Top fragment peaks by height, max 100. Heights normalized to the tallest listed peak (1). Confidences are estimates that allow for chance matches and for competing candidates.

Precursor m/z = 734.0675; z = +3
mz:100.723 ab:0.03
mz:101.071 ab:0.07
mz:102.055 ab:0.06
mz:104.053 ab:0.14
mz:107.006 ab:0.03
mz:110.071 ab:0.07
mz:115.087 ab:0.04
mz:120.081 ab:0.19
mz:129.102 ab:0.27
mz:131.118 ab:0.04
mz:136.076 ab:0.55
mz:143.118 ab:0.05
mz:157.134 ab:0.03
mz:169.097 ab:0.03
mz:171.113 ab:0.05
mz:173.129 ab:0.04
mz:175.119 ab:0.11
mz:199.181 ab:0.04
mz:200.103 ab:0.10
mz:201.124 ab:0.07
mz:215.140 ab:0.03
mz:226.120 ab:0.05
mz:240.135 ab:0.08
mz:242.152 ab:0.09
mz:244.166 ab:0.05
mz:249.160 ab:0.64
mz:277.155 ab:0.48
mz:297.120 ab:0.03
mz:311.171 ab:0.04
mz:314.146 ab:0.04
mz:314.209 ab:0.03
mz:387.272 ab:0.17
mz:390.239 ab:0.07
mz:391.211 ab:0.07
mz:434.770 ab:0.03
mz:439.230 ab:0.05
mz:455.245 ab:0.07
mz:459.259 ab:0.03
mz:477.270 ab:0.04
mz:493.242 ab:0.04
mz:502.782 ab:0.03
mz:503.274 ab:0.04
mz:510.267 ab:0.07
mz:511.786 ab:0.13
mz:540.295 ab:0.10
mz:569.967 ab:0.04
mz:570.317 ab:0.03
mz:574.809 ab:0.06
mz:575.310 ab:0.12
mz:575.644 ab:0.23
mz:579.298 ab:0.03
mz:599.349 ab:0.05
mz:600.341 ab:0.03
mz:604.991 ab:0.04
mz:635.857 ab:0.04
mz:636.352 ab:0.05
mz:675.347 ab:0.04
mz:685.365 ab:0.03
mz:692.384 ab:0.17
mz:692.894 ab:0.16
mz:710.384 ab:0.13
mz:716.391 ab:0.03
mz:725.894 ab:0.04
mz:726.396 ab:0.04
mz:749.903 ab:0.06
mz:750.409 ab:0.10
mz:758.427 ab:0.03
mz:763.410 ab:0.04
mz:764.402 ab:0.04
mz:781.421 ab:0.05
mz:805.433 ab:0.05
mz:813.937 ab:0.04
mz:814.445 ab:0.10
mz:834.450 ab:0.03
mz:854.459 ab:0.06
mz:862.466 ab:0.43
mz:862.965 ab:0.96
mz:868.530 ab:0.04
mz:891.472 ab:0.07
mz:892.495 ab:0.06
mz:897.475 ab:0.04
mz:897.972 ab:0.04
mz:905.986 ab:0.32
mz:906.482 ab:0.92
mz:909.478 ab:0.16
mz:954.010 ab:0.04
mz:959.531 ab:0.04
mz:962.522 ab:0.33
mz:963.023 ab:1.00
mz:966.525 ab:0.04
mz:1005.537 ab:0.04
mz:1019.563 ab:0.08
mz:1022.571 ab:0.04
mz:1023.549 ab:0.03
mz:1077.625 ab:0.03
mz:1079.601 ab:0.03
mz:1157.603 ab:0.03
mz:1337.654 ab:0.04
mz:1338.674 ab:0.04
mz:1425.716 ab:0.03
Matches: {"YLLSPQDLCALDRIPDLVR": "favoured", "YLLSPQDLCAIDRIPDLVR": "outside chance"}
Peak labels (best match): 249.16 is a2 | 136.08 is Imm-Y | 277.16 is b2 | 862.47 is y15²⁺ | 962.52 is y17²⁺ | 905.99 is y16²⁺ | 387.27 is y3 | 692.38 is y12²⁺ | 175.12 is y1 | 750.41 is y13²⁺ 13C | 101.07 is Imm-Q | 390.24 is b3 | 749.90 is y13²⁺ | 805.43 is y14-NH3²⁺ | 599.35 is y5 | 897.97 is y16-NH3²⁺ 13C | 954.01 is y17-NH3²⁺ | 477.27 is b4 | 813.94 is y14²⁺ | 966.53 is y8-NH3 | 635.86 is y11²⁺ | 868.53 is y7 | 897.48 is y16-NH3²⁺ | 1079.60 is y9-NH3 | 434.77 is y7²⁺ | 459.26 is b4-H2O | 314.21 is LLS internal | 685.37 is b6-NH3

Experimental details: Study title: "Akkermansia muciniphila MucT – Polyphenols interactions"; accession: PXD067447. The sample was taken from Akkermansia muciniphila ATCC BAA-835. Conditions of this sample: strain: MucT (ATCC BAA-835); material: cells; medium: basal medium; treatment: vehicle control; time: 21 h. Enzyme used for proteolysis: trypsin. Instrument: Orbitrap Exploris 480; fragmentation: HCD.